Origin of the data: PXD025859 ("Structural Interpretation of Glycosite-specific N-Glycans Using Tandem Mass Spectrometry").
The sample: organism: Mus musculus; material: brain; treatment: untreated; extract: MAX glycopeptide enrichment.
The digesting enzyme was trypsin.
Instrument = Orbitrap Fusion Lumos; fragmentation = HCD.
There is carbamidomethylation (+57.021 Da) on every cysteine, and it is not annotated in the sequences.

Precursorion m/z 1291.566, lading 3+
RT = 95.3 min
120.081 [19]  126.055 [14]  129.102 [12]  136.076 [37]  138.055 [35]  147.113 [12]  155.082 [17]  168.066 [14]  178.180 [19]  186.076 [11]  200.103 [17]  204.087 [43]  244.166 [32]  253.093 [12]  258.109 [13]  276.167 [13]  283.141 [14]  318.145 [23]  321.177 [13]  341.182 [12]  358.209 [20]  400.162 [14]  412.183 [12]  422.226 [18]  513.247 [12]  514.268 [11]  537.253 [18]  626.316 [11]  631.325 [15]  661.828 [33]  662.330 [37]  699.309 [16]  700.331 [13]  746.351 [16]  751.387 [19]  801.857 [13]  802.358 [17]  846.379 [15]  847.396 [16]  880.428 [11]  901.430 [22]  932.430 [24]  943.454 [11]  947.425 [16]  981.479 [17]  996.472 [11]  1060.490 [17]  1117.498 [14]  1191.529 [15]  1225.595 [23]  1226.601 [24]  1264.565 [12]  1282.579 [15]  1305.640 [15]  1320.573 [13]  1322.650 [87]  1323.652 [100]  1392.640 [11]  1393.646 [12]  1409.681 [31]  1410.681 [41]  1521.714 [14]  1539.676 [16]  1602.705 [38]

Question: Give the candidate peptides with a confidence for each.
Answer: HDFIGEFTSTFQEMQEGTANPGQEMQWDCINPK (high)

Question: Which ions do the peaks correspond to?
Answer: 147.113 (y1), 244.166 (y2), 358.209 (y3), 631.325 (y5), 746.351 (y6), 932.430 (y7), 1060.490 (y8), 1191.529 (y9), 1320.573 (y10), 1602.705 (y13), 801.857 (y13^2), 253.093 (b2), 400.162 (b3), 513.247 (b4), 699.309 (b6), 846.379 (b7), 947.425 (b8), 1282.579 (b11), 1539.676 (b13), 129.102 (y1-H2O), 341.182 (y3-NH3), 1117.498 (b10-H2O), 1264.565 (b11-H2O), 283.141 (int ANP), 412.183 (int PGQE), 120.081 (immonium F), 802.358 (y13^2 isotope)

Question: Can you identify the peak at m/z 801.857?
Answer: The signal at m/z 801.857 is annotated y13^2: the last 13 residues (PGQEMQWDCINPK), charge 2+.

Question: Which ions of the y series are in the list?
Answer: y1, y2, y3, y5, y6, y7, y8, y9, y10 and y13.

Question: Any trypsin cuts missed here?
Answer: Missed sites: 0.

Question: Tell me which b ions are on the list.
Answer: b2, b3, b4, b6, b7, b8, b11 and b13.